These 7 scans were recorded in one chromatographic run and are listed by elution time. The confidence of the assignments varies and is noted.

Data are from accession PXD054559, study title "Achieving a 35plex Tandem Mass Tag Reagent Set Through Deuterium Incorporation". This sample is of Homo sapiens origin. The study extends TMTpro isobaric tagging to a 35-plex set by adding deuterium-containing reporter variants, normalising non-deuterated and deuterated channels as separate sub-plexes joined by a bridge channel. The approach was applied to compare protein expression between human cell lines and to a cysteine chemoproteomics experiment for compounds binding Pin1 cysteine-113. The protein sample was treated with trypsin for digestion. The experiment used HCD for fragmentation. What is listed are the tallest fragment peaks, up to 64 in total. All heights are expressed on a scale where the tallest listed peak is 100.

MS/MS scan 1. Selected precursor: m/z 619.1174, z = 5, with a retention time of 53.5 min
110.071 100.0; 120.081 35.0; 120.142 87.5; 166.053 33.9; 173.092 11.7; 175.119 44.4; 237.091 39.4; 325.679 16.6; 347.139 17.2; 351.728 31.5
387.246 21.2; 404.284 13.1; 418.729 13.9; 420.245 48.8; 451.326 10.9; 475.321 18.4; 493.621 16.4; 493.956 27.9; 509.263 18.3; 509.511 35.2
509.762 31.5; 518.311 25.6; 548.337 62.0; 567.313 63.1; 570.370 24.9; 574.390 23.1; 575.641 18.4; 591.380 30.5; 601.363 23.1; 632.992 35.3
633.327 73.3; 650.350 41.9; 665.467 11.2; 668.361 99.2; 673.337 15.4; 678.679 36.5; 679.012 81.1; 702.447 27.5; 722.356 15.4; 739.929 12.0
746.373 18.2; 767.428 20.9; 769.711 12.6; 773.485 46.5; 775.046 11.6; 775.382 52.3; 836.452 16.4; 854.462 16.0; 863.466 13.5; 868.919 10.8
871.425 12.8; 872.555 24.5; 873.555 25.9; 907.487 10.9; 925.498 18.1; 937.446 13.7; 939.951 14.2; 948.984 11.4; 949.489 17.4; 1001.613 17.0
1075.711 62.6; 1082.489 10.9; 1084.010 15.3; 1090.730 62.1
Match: [TMTpro]-DFTVSAMHGDMDQK[TMTpro]ERDVIMR picked at isotope +2
How sure: very strong, 99%
Chemical formula: C118[13C]14H215N33[15N]4O41S3; Calculated monoisotopic mass: 3088.5389 Da
Assignments:
110.071 100.0 immonium H; 120.081 35.0 immonium F; 120.142 87.5 unassigned; 166.053 33.9 unassigned; 173.092 11.7 unassigned; 175.119 44.4 y1; 237.091 39.4 unassigned; 325.679 16.6 unassigned; 347.139 17.2 unassigned; 351.728 31.5 unassigned
387.246 21.2 unassigned; 404.284 13.1 unassigned; 418.729 13.9 unassigned; 420.245 48.8 b1; 451.326 10.9 unassigned; 475.321 18.4 unassigned; 493.621 16.4 y9 3+; 493.956 27.9 y9 3+ 13C; 509.263 18.3 unassigned; 509.511 35.2 unassigned
509.762 31.5 unassigned; 518.311 25.6 y4; 548.337 62.0 unassigned; 567.313 63.1 b2; 570.370 24.9 unassigned; 574.390 23.1 unassigned; 575.641 18.4 y11 3+; 591.380 30.5 unassigned; 601.363 23.1 unassigned; 632.992 35.3 y13 3+
633.327 73.3 y13 3+ 13C; 650.350 41.9 b3-H2O; 665.467 11.2 unassigned; 668.361 99.2 b3; 673.337 15.4 unassigned; 678.679 36.5 y14 3+; 679.012 81.1 y14 3+ 13C; 702.447 27.5 unassigned; 722.356 15.4 y15 3+; 739.929 12.0 y9 2+
746.373 18.2 unassigned; 767.428 20.9 b4; 769.711 12.6 unassigned; 773.485 46.5 unassigned; 775.046 11.6 y17 3+; 775.382 52.3 y17 3+ 13C; 836.452 16.4 b5-H2O; 854.462 16.0 b5; 863.466 13.5 unassigned; 868.919 10.8 unassigned
871.425 12.8 unassigned; 872.555 24.5 unassigned; 873.555 25.9 unassigned; 907.487 10.9 b6-H2O; 925.498 18.1 b6; 937.446 13.7 unassigned; 939.951 14.2 unassigned; 948.984 11.4 y13 2+; 949.489 17.4 y13 2+ 13C; 1001.613 17.0 unassigned
1075.711 62.6 unassigned; 1082.489 10.9 unassigned; 1084.010 15.3 unassigned; 1090.730 62.1 unassigned

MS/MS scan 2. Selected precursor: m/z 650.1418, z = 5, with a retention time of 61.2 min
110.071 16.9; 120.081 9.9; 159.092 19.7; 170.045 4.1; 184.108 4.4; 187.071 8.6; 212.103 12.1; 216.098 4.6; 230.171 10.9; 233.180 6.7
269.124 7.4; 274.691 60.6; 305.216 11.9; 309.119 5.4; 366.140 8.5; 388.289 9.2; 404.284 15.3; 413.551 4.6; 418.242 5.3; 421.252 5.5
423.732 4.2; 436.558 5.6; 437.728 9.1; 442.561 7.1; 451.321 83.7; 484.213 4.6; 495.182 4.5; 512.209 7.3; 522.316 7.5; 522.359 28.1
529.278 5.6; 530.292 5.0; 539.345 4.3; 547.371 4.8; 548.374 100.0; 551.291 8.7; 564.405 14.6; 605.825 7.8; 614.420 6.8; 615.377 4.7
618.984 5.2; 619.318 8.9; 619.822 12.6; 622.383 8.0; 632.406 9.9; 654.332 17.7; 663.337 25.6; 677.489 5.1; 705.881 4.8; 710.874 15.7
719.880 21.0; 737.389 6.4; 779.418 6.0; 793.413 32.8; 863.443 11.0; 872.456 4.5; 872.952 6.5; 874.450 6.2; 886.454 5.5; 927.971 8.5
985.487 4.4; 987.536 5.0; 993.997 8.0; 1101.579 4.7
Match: [TMTpro]-FNGGGHINHSIFWTNLSPNGGGEPK[TMTpro] picked at isotope +1
How sure: strong, 95%
Chemical formula: C134[13C]14H219N37[15N]4O41; Calculated monoisotopic mass: 3244.6663 Da
Assignments:
110.071 16.9 immonium H; 120.081 9.9 immonium F; 159.092 19.7 immonium W; 170.045 4.1 unassigned; 184.108 4.4 int PN-CO; 187.071 8.6 int GE; 212.103 12.1 int PN; 216.098 4.6 int TN; 230.171 10.9 unassigned; 233.180 6.7 unassigned
269.124 7.4 int PNG; 274.691 60.6 y2 2+; 305.216 11.9 whole tag; 309.119 5.4 unassigned; 366.140 8.5 unassigned; 388.289 9.2 unassigned; 404.284 15.3 unassigned; 413.551 4.6 b9 3+; 418.242 5.3 unassigned; 421.252 5.5 unassigned
423.732 4.2 unassigned; 436.558 5.6 unassigned; 437.728 9.1 b6 2+; 442.561 7.1 b10 3+; 451.321 83.7 y1; 484.213 4.6 unassigned; 495.182 4.5 unassigned; 512.209 7.3 int PNGGGE; 522.316 7.5 unassigned; 522.359 28.1 unassigned
529.278 5.6 b12 3+; 530.292 5.0 y8 2+; 539.345 4.3 unassigned; 547.371 4.8 unassigned; 548.374 100.0 y2; 551.291 8.7 b8 2+; 564.405 14.6 unassigned; 605.825 7.8 unassigned; 614.420 6.8 unassigned; 615.377 4.7 unassigned
618.984 5.2 unassigned; 619.318 8.9 unassigned; 619.822 12.6 b9 2+; 622.383 8.0 unassigned; 632.406 9.9 unassigned; 654.332 17.7 b10-H2O 2+; 663.337 25.6 b10 2+; 677.489 5.1 unassigned; 705.881 4.8 unassigned; 710.874 15.7 b11-H2O 2+
719.880 21.0 b11 2+; 737.389 6.4 b5; 779.418 6.0 unassigned; 793.413 32.8 b12 2+; 863.443 11.0 unassigned; 872.456 4.5 unassigned; 872.952 6.5 unassigned; 874.450 6.2 b6; 886.454 5.5 b13 2+; 927.971 8.5 b14-H2O 2+
985.487 4.4 b15-NH3 2+; 987.536 5.0 b7; 993.997 8.0 b15 2+; 1101.579 4.7 b8

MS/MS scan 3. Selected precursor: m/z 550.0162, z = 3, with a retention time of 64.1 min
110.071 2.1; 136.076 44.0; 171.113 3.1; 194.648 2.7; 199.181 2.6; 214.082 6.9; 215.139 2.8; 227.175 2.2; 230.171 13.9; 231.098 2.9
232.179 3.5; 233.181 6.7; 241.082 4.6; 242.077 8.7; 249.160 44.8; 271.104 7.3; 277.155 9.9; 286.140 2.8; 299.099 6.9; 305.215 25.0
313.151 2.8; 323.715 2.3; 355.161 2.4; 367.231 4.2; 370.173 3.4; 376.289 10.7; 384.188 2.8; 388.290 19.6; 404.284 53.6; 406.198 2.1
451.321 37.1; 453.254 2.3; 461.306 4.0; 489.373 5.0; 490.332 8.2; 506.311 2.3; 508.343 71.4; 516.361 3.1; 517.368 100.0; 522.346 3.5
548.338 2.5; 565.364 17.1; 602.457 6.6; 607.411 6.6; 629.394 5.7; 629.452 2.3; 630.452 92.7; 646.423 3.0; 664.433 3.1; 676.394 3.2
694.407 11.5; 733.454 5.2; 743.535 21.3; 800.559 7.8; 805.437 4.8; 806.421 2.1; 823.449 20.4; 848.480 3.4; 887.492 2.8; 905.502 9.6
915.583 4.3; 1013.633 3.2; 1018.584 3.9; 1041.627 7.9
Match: [TMTpro]-VIILGDS[Dehydrated]GVGK[TMTpro]
How sure: strong, 85%
Alternatives: something unlisted, very weak, 15%
Chemical formula: C63[13C]14H132N14[15N]4O20; Calculated monoisotopic mass: 1647.0216 Da
Assignments:
110.071 2.1 unassigned; 136.076 44.0 unassigned; 171.113 3.1 int LG; 194.648 2.7 unassigned; 199.181 2.6 int II-CO; 214.082 6.9 unassigned; 215.139 2.8 unassigned; 227.175 2.2 int II; 230.171 13.9 unassigned; 231.098 2.9 unassigned
232.179 3.5 unassigned; 233.181 6.7 unassigned; 241.082 4.6 unassigned; 242.077 8.7 int GDS[Dehydrated]; 249.160 44.8 unassigned; 271.104 7.3 unassigned; 277.155 9.9 unassigned; 286.140 2.8 int LGD; 299.099 6.9 int GDS[Dehydrated]G; 305.215 25.0 whole tag
313.151 2.8 unassigned; 323.715 2.3 unassigned; 355.161 2.4 int LGDS[Dehydrated]; 367.231 4.2 y5 2+; 370.173 3.4 unassigned; 376.289 10.7 a1; 384.188 2.8 unassigned; 388.290 19.6 unassigned; 404.284 53.6 b1; 406.198 2.1 unassigned
451.321 37.1 y1; 453.254 2.3 y7 2+; 461.306 4.0 unassigned; 489.373 5.0 a2; 490.332 8.2 y2-H2O; 506.311 2.3 unassigned; 508.343 71.4 y2; 516.361 3.1 unassigned; 517.368 100.0 b2; 522.346 3.5 unassigned
548.338 2.5 unassigned; 565.364 17.1 unassigned; 602.457 6.6 a3; 607.411 6.6 y3; 629.394 5.7 unassigned; 629.452 2.3 unassigned; 630.452 92.7 b3; 646.423 3.0 y4-H2O; 664.433 3.1 y4; 676.394 3.2 unassigned
694.407 11.5 unassigned; 733.454 5.2 y5; 743.535 21.3 b4; 800.559 7.8 b5; 805.437 4.8 unassigned; 806.421 2.1 unassigned; 823.449 20.4 unassigned; 848.480 3.4 y6; 887.492 2.8 y7-H2O; 905.502 9.6 y7
915.583 4.3 b6; 1013.633 3.2 a8; 1018.584 3.9 y8; 1041.627 7.9 b8

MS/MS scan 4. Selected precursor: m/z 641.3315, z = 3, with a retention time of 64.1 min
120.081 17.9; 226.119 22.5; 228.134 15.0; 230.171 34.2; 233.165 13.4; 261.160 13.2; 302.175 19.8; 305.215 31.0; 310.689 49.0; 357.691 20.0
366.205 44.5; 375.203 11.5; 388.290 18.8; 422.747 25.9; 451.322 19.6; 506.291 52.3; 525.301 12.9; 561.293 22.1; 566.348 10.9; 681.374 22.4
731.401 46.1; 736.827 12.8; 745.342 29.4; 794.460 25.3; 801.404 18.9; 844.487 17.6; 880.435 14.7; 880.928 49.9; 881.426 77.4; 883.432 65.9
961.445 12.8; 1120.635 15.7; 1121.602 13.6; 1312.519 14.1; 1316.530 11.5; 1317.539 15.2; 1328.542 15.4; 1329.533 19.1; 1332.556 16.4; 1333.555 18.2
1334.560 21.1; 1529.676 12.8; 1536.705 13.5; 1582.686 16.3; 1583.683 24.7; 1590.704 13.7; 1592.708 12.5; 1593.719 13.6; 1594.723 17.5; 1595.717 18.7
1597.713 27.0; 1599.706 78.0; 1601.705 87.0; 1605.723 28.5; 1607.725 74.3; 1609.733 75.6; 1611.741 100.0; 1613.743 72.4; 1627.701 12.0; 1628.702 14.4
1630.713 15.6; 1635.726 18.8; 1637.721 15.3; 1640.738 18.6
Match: [TMTpro]-PNSQSLRSGNWSER
How sure: very weak, 30%
Alternatives: something unlisted, moderate, 70%
Assignments:
120.081 17.9 unassigned; 226.119 22.5 unassigned; 228.134 15.0 unassigned; 230.171 34.2 unassigned; 233.165 13.4 unassigned; 261.160 13.2 unassigned; 302.175 19.8 unassigned; 305.215 31.0 whole tag; 310.689 49.0 unassigned; 357.691 20.0 unassigned
366.205 44.5 unassigned; 375.203 11.5 unassigned; 388.290 18.8 unassigned; 422.747 25.9 unassigned; 451.322 19.6 unassigned; 506.291 52.3 unassigned; 525.301 12.9 unassigned; 561.293 22.1 unassigned; 566.348 10.9 unassigned; 681.374 22.4 unassigned
731.401 46.1 b4; 736.827 12.8 unassigned; 745.342 29.4 unassigned; 794.460 25.3 unassigned; 801.404 18.9 b5-NH3; 844.487 17.6 unassigned; 880.435 14.7 unassigned; 880.928 49.9 unassigned; 881.426 77.4 unassigned; 883.432 65.9 unassigned
961.445 12.8 unassigned; 1120.635 15.7 unassigned; 1121.602 13.6 unassigned; 1312.519 14.1 unassigned; 1316.530 11.5 unassigned; 1317.539 15.2 unassigned; 1328.542 15.4 unassigned; 1329.533 19.1 unassigned; 1332.556 16.4 unassigned; 1333.555 18.2 unassigned
1334.560 21.1 unassigned; 1529.676 12.8 unassigned; 1536.705 13.5 unassigned; 1582.686 16.3 unassigned; 1583.683 24.7 unassigned; 1590.704 13.7 unassigned; 1592.708 12.5 unassigned; 1593.719 13.6 unassigned; 1594.723 17.5 unassigned; 1595.717 18.7 unassigned
1597.713 27.0 unassigned; 1599.706 78.0 unassigned; 1601.705 87.0 unassigned; 1605.723 28.5 unassigned; 1607.725 74.3 unassigned; 1609.733 75.6 unassigned; 1611.741 100.0 unassigned; 1613.743 72.4 unassigned; 1627.701 12.0 unassigned; 1628.702 14.4 unassigned
1630.713 15.6 unassigned; 1635.726 18.8 unassigned; 1637.721 15.3 unassigned; 1640.738 18.6 unassigned

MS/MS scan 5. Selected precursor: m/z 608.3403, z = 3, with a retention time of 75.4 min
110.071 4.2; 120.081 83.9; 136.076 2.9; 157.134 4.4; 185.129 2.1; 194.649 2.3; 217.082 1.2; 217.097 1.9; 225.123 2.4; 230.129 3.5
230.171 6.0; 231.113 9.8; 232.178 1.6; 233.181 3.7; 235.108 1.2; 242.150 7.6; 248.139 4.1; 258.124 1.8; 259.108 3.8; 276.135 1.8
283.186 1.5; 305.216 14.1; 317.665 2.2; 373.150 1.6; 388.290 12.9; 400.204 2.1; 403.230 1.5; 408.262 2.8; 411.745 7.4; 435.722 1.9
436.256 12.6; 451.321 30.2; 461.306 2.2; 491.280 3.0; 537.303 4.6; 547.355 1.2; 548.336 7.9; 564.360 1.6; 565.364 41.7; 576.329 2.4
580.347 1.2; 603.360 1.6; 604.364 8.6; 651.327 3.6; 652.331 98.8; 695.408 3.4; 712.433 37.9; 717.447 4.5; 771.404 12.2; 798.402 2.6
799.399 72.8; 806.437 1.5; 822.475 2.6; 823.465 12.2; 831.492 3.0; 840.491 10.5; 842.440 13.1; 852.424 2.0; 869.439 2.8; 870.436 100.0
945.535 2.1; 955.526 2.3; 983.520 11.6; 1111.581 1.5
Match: [TMTpro]-MTDFAIQFNK[TMTpro]
How sure: very strong, 99%
Chemical formula: C71[13C]14H133N15[15N]4O22S; Calculated monoisotopic mass: 1821.9944 Da
Assignments:
110.071 4.2 unassigned; 120.081 83.9 immonium F; 136.076 2.9 unassigned; 157.134 4.4 int AI-CO; 185.129 2.1 int AI; 194.649 2.3 unassigned; 217.082 1.2 int TD; 217.097 1.9 unassigned; 225.123 2.4 unassigned; 230.129 3.5 unassigned
230.171 6.0 unassigned; 231.113 9.8 unassigned; 232.178 1.6 unassigned; 233.181 3.7 unassigned; 235.108 1.2 unassigned; 242.150 7.6 int IQ; 248.139 4.1 int QF-CO; 258.124 1.8 unassigned; 259.108 3.8 unassigned; 276.135 1.8 int QF
283.186 1.5 y2 2+; 305.216 14.1 whole tag; 317.665 2.2 unassigned; 373.150 1.6 unassigned; 388.290 12.9 unassigned; 400.204 2.1 unassigned; 403.230 1.5 unassigned; 408.262 2.8 a1; 411.745 7.4 unassigned; 435.722 1.9 unassigned
436.256 12.6 b1; 451.321 30.2 y1; 461.306 2.2 unassigned; 491.280 3.0 unassigned; 537.303 4.6 b2; 547.355 1.2 y2-H2O; 548.336 7.9 y2-NH3; 564.360 1.6 unassigned; 565.364 41.7 y2; 576.329 2.4 unassigned
580.347 1.2 unassigned; 603.360 1.6 unassigned; 604.364 8.6 unassigned; 651.327 3.6 unassigned; 652.331 98.8 b3; 695.408 3.4 y3-NH3; 712.433 37.9 y3; 717.447 4.5 unassigned; 771.404 12.2 a4; 798.402 2.6 unassigned
799.399 72.8 b4; 806.437 1.5 unassigned; 822.475 2.6 unassigned; 823.465 12.2 y4-NH3; 831.492 3.0 unassigned; 840.491 10.5 y4; 842.440 13.1 a5; 852.424 2.0 b5-H2O; 869.439 2.8 unassigned; 870.436 100.0 b5
945.535 2.1 unassigned; 955.526 2.3 a6; 983.520 11.6 b6; 1111.581 1.5 b7

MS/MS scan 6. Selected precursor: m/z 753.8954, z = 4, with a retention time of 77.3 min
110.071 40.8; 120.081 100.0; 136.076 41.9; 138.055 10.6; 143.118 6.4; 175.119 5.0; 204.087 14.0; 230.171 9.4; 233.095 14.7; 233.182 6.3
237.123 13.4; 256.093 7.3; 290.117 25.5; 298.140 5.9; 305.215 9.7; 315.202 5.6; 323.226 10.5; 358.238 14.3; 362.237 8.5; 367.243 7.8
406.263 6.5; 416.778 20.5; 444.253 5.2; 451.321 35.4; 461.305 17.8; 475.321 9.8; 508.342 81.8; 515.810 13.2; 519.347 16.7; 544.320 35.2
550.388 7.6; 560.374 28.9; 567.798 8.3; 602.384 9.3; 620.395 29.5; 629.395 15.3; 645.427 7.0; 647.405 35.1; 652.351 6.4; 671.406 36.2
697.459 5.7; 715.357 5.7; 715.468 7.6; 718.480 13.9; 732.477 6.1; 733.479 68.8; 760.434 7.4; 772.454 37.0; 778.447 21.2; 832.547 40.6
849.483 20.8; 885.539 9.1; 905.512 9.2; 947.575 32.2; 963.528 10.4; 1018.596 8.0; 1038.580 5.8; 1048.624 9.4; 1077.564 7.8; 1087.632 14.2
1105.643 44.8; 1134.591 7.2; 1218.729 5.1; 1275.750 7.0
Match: [TMTpro]-GVVSMANNGPNTNGSQFFITYGK[TMTpro] picked at isotope +1
How sure: strong, 85%
Alternatives: [TMTpro]-GVVSMANNGPNTN[Deamidated]GSQFFITYGK[TMTpro], very weak, 10%
The 1 Da shift has two readings: isotope or deamidation.
Chemical formula: C121[13C]14H209N31[15N]4O40S; Calculated monoisotopic mass: 3010.5468 Da
Assignments, assuming the first:
110.071 40.8 unassigned; 120.081 100.0 immonium F; 136.076 41.9 immonium Y; 138.055 10.6 unassigned; 143.118 6.4 unassigned; 175.119 5.0 unassigned; 204.087 14.0 unassigned; 230.171 9.4 unassigned; 233.095 14.7 unassigned; 233.182 6.3 unassigned
237.123 13.4 unassigned; 256.093 7.3 unassigned; 290.117 25.5 int SMA; 298.140 5.9 unassigned; 305.215 9.7 whole tag; 315.202 5.6 unassigned; 323.226 10.5 unassigned; 358.238 14.3 unassigned; 362.237 8.5 b1; 367.243 7.8 unassigned
406.263 6.5 unassigned; 416.778 20.5 unassigned; 444.253 5.2 unassigned; 451.321 35.4 y1; 461.305 17.8 b2; 475.321 9.8 unassigned; 508.342 81.8 y2; 515.810 13.2 unassigned; 519.347 16.7 unassigned; 544.320 35.2 unassigned
550.388 7.6 unassigned; 560.374 28.9 b3; 567.798 8.3 unassigned; 602.384 9.3 unassigned; 620.395 29.5 unassigned; 629.395 15.3 b4-H2O; 645.427 7.0 unassigned; 647.405 35.1 b4; 652.351 6.4 unassigned; 671.406 36.2 y3
697.459 5.7 unassigned; 715.357 5.7 unassigned; 715.468 7.6 unassigned; 718.480 13.9 unassigned; 732.477 6.1 unassigned; 733.479 68.8 unassigned; 760.434 7.4 b5-H2O; 772.454 37.0 y4; 778.447 21.2 b5; 832.547 40.6 unassigned
849.483 20.8 b6; 885.539 9.1 y5; 905.512 9.2 unassigned; 947.575 32.2 unassigned; 963.528 10.4 b7; 1018.596 8.0 unassigned; 1038.580 5.8 unassigned; 1048.624 9.4 unassigned; 1077.564 7.8 b8; 1087.632 14.2 unassigned
1105.643 44.8 unassigned; 1134.591 7.2 b9; 1218.729 5.1 unassigned; 1275.750 7.0 unassigned

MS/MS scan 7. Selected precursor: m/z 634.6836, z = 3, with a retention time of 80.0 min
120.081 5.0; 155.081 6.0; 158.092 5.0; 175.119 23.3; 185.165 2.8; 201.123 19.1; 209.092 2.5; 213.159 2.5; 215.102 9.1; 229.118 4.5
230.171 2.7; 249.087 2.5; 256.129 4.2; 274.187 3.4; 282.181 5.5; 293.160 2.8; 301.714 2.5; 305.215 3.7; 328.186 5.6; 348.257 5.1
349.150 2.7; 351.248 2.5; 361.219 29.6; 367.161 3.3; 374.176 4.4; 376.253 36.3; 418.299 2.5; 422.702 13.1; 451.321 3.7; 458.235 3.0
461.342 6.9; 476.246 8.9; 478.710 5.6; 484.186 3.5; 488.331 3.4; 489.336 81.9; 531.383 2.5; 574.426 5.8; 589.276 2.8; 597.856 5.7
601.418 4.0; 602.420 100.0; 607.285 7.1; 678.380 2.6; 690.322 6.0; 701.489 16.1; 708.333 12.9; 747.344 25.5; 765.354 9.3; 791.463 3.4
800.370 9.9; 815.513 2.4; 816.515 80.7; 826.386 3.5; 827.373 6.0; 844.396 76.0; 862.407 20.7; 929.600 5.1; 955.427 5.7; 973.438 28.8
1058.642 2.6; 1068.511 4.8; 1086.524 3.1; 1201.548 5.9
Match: unknown